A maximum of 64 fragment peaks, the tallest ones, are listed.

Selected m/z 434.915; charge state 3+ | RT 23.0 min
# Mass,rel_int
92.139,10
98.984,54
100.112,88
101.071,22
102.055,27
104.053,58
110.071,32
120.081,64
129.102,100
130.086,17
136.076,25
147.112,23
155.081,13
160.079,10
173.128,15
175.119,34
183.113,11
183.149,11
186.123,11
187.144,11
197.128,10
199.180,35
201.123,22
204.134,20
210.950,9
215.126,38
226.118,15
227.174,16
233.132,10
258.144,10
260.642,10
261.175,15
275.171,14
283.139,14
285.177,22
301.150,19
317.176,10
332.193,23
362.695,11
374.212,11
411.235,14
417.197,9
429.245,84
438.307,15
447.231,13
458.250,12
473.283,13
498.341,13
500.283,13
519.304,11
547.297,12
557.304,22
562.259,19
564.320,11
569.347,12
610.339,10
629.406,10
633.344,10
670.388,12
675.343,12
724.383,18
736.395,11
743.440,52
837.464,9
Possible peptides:
1) MKIIM(ox)LGAPGAGK, more likely than not
2) M(ox)KIIMLGAPGAGK, less likely
From protein: Adenylate kinase (adk, C7GCY3)
Residues: 1-13
Protein's organism: Roseburia intestinalis
Marked peaks, assuming the first:
ion	m/z
y1-H2O	129.102
y5	429.245
imm(M)	104.053
y5^2+	215.126
y4	332.193
y1	147.112
y7	557.304
y2	204.134
y1-NH3	130.086
internal-GAP	226.118
internal-GAPG	283.139
y3	275.171
y6	500.283
y8	670.388
b5-CH4SO	569.347
y2-H2O	186.123
internal-IIM(ox)	374.212
y3-NH3	258.144
b5	633.344
b5^2+	317.176
Probable co-eluting peptide: VTTDIPLDSNAR (3+), giving y1 175.119, b2 201.123, b4 417.197, y4 447.231, y5 562.259, y6 675.343

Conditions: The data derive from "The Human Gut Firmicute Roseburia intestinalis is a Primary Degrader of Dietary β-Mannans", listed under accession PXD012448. The sample material stems from Roseburia intestinalis L1-82. Recorded for this sample: strain: L1-82; genome: PRJNA30005; medium: YCFA with 0.5% glucose; time: mid-exponential phase. Cleaved with trypsin. Spectra were acquired by HCD fragmentation; the instrument was Q Exactive.